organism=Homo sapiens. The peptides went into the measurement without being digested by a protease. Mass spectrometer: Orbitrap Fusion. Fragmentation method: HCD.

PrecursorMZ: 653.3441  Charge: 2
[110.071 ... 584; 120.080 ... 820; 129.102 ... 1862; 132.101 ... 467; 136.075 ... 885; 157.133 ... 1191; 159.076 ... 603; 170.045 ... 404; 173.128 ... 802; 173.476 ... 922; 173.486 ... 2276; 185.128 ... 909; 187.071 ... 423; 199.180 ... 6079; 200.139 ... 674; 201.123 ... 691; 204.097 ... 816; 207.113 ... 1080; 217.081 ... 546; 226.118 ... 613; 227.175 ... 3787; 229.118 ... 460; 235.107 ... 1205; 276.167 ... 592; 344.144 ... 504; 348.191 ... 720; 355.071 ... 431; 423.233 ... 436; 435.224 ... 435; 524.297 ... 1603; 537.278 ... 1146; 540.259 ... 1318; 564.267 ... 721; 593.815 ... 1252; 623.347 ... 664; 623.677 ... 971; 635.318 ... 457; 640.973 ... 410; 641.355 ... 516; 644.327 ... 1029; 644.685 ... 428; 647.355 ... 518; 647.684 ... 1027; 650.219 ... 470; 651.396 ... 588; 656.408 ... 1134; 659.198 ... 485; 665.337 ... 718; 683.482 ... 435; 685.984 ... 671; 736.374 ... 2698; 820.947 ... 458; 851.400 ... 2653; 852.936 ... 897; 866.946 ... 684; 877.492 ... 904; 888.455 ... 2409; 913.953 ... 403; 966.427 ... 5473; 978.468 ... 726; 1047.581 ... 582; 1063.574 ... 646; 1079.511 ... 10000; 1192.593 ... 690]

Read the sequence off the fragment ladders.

Neutral mass 1304.674 Da (precursor m/z 653.3441, 2+).

The y series is read from the C-terminus and starts from water plus a proton (19.018):
y2 276.167: +257.149 = a gap (could be E + K, or R + T, in either order)
y3 423.233: +147.066 = F
y4 537.278: +114.045 = N
y5 665.337: +128.059 = Q
y6 736.374: +71.037 = A
y7 851.400: +115.026 = D
y8 966.427: +115.027 = D
y9 1079.511: +113.084 = L/I
y10 1192.593: +113.082 = L/I
Interval from the last y ion to the full peptide (MH+): 113.09 = L/I

We read the b series from the N-terminus, starting from a proton (1.007):
b2 227.175: +226.168 = tentatively L/I + L/I
b(n) 641.355: +414.180 = an unread stretch

That gives LLLDDAQNF[gap 257.149]; these steps do not settle the rest. Any L could be I.

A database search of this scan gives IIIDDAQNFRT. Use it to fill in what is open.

RT weighs 257.149, for the gap of 257.149.
Whole peptide: calculated 1304.672 Da, measured 1304.674.

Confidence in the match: 0.99
Annotated peaks:
276.167 y2
423.233 y3
537.278 y4
665.337 y5
736.374 y6
851.400 y7
966.427 y8
1079.511 y9
540.259 y9^2+
1192.593 y10
227.175 b2
641.355 b6
593.815 b10^2+
199.180 a2
159.076 internal-DA-CO
187.071 internal-DA
201.123 internal-ID-CO
229.118 internal-ID
344.144 internal-IDD
120.080 imm(F)